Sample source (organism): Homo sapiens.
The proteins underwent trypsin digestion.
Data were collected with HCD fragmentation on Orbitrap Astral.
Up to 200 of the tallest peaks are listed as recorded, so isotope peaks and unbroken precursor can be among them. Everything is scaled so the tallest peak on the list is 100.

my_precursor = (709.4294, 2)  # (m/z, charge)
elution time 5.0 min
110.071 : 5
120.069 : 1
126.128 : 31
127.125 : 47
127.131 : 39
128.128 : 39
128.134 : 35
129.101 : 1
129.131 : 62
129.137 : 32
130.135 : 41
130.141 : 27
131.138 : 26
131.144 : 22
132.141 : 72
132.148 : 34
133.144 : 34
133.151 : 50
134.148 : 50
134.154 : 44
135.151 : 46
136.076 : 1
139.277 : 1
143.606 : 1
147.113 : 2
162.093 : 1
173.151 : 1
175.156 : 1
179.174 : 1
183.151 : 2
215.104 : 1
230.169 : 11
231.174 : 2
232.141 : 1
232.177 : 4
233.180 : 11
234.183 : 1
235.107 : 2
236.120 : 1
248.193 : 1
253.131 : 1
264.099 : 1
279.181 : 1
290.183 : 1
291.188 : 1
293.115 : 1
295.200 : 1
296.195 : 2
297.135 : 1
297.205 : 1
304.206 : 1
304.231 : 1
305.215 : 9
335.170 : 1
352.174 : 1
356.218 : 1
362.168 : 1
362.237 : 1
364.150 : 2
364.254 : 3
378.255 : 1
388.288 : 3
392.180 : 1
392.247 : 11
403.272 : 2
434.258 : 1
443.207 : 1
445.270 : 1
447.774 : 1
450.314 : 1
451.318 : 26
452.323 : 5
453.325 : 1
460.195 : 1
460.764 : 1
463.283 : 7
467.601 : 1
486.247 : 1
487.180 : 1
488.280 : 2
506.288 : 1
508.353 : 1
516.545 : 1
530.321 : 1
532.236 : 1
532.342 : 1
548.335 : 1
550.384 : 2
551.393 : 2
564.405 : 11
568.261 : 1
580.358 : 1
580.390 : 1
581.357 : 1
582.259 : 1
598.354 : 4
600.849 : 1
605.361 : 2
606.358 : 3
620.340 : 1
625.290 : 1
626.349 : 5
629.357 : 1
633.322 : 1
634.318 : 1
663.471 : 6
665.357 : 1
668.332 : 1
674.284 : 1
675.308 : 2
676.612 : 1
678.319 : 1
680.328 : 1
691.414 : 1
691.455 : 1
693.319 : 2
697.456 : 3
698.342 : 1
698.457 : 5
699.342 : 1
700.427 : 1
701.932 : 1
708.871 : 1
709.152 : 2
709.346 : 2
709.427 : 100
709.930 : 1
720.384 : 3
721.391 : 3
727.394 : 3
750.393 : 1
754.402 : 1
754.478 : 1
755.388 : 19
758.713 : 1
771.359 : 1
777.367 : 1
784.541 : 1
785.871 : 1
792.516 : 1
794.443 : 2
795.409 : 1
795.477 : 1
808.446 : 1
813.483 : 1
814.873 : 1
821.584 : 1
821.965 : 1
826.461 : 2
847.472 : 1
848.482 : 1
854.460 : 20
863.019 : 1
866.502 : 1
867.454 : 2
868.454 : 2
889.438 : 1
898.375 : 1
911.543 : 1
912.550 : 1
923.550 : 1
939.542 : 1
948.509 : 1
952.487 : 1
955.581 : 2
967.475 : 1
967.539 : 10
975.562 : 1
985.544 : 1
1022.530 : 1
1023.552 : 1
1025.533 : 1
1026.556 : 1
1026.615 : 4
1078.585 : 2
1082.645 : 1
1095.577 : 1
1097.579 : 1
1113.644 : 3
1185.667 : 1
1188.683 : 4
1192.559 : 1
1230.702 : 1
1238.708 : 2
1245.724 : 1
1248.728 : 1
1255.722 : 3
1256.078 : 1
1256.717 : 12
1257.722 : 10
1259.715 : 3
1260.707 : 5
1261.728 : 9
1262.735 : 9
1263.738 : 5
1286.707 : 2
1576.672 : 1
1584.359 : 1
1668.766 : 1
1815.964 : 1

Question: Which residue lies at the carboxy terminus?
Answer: K (lysine).

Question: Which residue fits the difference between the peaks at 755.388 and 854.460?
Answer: The gap equals 99.072 and corresponds to valine (V), which has a residue mass of 99.068.

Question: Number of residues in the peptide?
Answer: It has 7 residues.

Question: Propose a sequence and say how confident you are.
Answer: [TMTpro]-SAYEVIK[TMTpro] [99%]

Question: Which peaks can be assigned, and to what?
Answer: [(451.318, "y1"), (564.405, "y2"), (663.471, "y3"), (792.516, "y4"), (955.581, "y5"), (1026.615, "y6"), (392.247, "b1"), (463.283, "b2"), (626.349, "b3"), (755.388, "b4"), (854.460, "b5"), (967.539, "b6"), (445.270, "b2-18"), (364.254, "a1"), (598.354, "a3"), (727.394, "a4"), (826.461, "a5"), (939.542, "a6"), (700.427, "precursor-18(2+)"), (709.427, "precursor(2+)"), (235.107, "int. AY"), (293.115, "int. YE"), (364.150, "int. AYE"), (392.180, "int. YEV"), (136.076, "imm(Y)"), (305.215, "whole tag"), (126.128, "reporter ion"), (127.125, "reporter ion"), (127.131, "reporter ion"), (128.128, "reporter ion"), (128.134, "reporter ion"), (129.131, "reporter ion"), (129.137, "reporter ion"), (130.135, "reporter ion"), (130.141, "reporter ion"), (131.138, "reporter ion"), (131.144, "reporter ion"), (132.141, "reporter ion"), (132.148, "reporter ion"), (133.144, "reporter ion"), (133.151, "reporter ion"), (134.148, "reporter ion"), (134.154, "reporter ion"), (135.151, "reporter ion"), (452.323, "y1+i"), (453.325, "y1+2i"), (709.930, "precursor(2+)+i")]

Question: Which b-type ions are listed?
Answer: b1, b2, b3, b4, b5 and b6.

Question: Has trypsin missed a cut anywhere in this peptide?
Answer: Missed cleavages: none.

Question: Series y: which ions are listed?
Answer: y1, y2, y3, y4, y5 and y6.

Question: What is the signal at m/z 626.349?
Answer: Identity of m/z 626.349: b3 - the first 3 residues (SAY), charge 1+.